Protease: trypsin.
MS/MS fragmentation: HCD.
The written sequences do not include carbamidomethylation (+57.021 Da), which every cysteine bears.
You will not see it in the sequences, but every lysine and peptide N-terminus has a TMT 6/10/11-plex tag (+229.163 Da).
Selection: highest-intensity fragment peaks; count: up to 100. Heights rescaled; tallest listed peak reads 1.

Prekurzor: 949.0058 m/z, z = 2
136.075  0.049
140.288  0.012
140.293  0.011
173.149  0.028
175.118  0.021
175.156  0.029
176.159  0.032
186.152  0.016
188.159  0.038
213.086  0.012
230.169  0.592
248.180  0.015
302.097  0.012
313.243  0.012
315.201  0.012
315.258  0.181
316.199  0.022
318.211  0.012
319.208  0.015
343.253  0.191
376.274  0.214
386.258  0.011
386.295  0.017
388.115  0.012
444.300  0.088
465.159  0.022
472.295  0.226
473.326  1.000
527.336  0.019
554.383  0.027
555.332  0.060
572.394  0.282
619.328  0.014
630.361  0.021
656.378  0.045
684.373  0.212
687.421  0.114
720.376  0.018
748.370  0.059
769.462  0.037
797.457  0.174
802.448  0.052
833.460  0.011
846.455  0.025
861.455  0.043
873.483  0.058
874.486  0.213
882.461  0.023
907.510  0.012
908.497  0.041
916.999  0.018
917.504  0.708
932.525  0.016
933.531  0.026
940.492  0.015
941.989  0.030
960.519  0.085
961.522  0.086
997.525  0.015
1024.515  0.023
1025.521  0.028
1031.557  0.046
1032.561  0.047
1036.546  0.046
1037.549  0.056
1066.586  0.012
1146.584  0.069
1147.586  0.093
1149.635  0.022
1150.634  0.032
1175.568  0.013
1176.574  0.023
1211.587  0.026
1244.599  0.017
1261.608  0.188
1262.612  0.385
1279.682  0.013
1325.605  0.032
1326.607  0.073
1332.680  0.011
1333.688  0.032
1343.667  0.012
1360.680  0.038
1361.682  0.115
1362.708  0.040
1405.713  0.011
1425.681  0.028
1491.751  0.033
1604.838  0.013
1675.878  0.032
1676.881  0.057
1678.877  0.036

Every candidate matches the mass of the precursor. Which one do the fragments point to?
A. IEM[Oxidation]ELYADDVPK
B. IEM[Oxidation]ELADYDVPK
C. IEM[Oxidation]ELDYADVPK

IEM[Oxidation]ELYADDVPK (A). How many b and y ions match? 15 for A, 12 for B and 12 for C.

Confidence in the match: 0.99
Assignments: 136.075: Imm-Y | 230.169: intact tag | 302.097: ADD internal | 315.258: a1 | 343.253: b1 | 376.274: y1 | 444.300: a2 | 465.159: YADD internal | 472.295: b2 | 473.326: y2 | 554.383: y3-H2O | 555.332: b3-CH4SO | 572.394: y3 | 619.328: b3 | 684.373: b4-CH4SO | 687.421: y4 | 720.376: a4 | 748.370: b4 | 797.457: b5-CH4SO | 802.448: y5 | 833.460: a5 | 861.455: b5 | 873.483: y6 | 916.999: p-CH4SO^2 | 940.492: p-NH3^2 | 960.519: b6-CH4SO | 961.522: b6-CH4SO 13C | 1024.515: b6 | 1025.521: b6 13C | 1031.557: b7-CH4SO | 1032.561: b7-CH4SO 13C | 1036.546: y7 | 1037.549: y7 13C | 1146.584: b8-CH4SO | 1147.586: b8-CH4SO 13C | 1149.635: y8 | 1261.608: b9-CH4SO | 1325.605: b9 | 1360.680: b10-CH4SO